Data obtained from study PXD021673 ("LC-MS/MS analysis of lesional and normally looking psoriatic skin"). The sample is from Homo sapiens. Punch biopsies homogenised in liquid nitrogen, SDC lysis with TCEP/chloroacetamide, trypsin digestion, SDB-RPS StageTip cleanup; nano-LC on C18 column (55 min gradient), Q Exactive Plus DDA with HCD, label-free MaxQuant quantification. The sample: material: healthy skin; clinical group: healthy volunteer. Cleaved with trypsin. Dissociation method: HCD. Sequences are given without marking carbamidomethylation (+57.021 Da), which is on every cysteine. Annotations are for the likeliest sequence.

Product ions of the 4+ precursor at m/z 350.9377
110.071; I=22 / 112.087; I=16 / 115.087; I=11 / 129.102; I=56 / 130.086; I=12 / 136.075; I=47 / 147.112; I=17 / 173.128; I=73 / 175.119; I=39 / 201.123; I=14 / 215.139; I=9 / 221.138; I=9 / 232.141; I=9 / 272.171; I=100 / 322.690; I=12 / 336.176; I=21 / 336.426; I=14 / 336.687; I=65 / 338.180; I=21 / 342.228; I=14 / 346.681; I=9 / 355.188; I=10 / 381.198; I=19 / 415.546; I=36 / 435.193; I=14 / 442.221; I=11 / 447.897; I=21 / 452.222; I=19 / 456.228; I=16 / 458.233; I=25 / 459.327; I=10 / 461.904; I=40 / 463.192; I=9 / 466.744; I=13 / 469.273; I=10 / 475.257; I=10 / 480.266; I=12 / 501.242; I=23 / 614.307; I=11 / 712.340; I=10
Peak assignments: 175.119 is y1 +R | 338.180 is y2 +Y | 452.222 is y3 +N | 712.340 is y5 +PY | 415.546 is y9 3+ | 475.257 is b7 2+ | 355.188 is b8 3+ +N | 435.193 is y3-NH3 | 614.307 is y9-NH3 2+ | 336.687 is b5-NH3 2+ | 466.744 is b7-NH3 2+ | 346.681 is prec-NH3 4+ | 112.087 is imm. R-NH3 | 136.075 is imm. Y
Assignment: RGYRRPYNYR (confident)
Mods: none
Calculated monoisotopic mass: 1399.7221 Da
Precursor mass error: -0.3 ppm
Explained intensity: 35%
Bonds covered: 5 of 9
Precursor neutral mass: 1399.722 Da
Residues whose order the peaks leave open: G2-R5, P6-Y7